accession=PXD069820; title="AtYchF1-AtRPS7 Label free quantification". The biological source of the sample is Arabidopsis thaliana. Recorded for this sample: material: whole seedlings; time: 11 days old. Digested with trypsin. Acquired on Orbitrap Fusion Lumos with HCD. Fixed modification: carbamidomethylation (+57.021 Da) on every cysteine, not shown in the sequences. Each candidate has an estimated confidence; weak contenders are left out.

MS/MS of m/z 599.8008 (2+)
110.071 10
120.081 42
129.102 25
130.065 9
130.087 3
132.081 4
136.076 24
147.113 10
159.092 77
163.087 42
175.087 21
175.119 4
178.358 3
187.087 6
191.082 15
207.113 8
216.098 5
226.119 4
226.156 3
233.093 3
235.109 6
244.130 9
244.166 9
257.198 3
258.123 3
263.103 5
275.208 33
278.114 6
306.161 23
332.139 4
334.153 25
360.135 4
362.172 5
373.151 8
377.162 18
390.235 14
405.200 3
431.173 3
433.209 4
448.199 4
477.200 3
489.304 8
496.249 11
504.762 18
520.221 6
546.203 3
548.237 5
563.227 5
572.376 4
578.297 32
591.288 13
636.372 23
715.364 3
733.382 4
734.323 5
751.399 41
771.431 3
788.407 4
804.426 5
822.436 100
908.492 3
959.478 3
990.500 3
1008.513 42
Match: [+43.0058]-FWADFVDKK
ID confidence: 75%
Fragment ions: y7 = 822.436, imm. W = 159.092, a1 = 163.087, y8 = 1008.513, imm. F = 120.081, y6 = 751.399, y2 = 275.208, y1-H2O = 129.102, y5 = 636.372, y8++ = 504.762, b2 = 377.162, b1 = 191.082, y3 = 390.235, precursor-NH3++ = 591.288, y8-NH3++ = 496.249, y1 = 147.113, int DK = 244.130, int WAD = 373.151, y4 = 489.304, int DF-CO = 235.109, int WADF = 520.221, y7-H2O = 804.426, int DFV = 362.172, b4 = 563.227, int DF = 263.103, int ADFV = 433.209, y6-H2O = 733.382, b3 = 448.199, y1-NH3 = 130.087, y2-H2O = 257.198, int WA = 258.123, int DFVD = 477.200, y8-H2O = 990.500